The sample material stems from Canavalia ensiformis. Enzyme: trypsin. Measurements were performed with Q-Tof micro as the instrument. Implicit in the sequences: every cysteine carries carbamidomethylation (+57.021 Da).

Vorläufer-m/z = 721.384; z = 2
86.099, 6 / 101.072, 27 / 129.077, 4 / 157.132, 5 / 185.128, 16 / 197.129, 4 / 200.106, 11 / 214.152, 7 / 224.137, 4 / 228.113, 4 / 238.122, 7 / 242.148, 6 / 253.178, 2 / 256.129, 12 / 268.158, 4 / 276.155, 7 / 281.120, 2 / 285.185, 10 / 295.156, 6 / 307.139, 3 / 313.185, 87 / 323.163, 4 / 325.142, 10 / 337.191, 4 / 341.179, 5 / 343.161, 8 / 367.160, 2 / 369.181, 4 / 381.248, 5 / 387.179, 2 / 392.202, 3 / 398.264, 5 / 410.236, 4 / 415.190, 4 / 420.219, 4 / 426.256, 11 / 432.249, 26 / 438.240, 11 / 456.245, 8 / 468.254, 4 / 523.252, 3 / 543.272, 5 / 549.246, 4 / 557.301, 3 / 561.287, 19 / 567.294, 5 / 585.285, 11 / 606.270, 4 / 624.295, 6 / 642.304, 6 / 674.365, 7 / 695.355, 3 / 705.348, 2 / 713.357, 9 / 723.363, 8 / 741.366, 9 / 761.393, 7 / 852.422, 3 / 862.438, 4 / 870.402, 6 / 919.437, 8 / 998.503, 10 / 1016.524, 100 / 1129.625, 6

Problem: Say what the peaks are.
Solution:
mz,ion
86.099,immonium L/I
101.072,immonium Q
157.132,a(2)
185.128,b(2)
200.106,internal AQ
214.152,internal QL-CO
238.122,internal PGT-H2O
242.148,internal QL
256.129,internal PGT
276.155,y(2)
285.185,a(3)
313.185,b(3)
343.161,internal PGTS
410.236,internal AQLP
426.256,b(4)
432.249,y(4)
456.245,internal PGTSI
543.272,y(5)-H2O
561.287,y(5)
585.285,internal PGTSIE
674.365,y(6)
761.393,y(7)
862.438,y(8)
919.437,y(9)
998.503,y(10)-H2O
1016.524,y(10)
1129.625,y(11)

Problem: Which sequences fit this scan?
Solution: LAQLPGTSIEGVEK
Confidence in the match: confident, 99%